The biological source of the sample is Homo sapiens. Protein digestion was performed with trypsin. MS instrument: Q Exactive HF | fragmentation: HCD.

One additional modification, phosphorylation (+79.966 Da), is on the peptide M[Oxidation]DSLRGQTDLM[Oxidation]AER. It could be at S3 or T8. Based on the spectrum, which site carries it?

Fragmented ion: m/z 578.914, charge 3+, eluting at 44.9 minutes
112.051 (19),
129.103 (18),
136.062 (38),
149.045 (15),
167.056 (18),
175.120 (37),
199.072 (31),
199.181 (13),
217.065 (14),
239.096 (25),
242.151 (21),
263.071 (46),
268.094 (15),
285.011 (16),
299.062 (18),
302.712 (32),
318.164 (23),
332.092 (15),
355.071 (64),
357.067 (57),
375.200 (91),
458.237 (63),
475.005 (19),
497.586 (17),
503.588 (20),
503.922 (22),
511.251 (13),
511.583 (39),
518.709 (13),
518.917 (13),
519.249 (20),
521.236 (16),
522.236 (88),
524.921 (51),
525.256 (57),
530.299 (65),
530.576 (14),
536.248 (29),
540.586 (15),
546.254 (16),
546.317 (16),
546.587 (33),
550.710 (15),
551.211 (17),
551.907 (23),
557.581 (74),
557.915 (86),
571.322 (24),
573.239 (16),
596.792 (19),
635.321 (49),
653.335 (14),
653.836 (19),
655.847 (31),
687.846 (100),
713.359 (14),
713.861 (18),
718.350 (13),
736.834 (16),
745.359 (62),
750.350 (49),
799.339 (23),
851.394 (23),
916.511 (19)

S3 carries the modification: M[Oxidation]DS[Phospho]LRGQTDLM[Oxidation]AER. The evidence from y10++ at 596.792, y11++ at 653.335 and y7 at 851.394 fits S3 and not T8.

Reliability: 0.99
Identified fragments: 175.120 = y1, 199.072 = b2-CH4SO, 263.071 = b2, 318.164 = y5++, 332.092 = b3-H3PO4, 375.200 = y3, 458.237 = y4-CH4SO, 522.236 = y4, 546.254 = precursor-H3PO4+++, 550.710 = b9++, 551.211 = b9++ 13C, 557.581 = precursor-CH4SO+++, 557.915 = precursor-CH4SO+++ 13C, 571.322 = y5-CH4SO, 573.239 = precursor-NH3+++, 596.792 = y10++, 635.321 = y5, 653.335 = y11++, 653.836 = y11++ 13C, 687.846 = y12-H3PO4++, 736.834 = y12++, 745.359 = y13-H3PO4++, 750.350 = y6, 851.394 = y7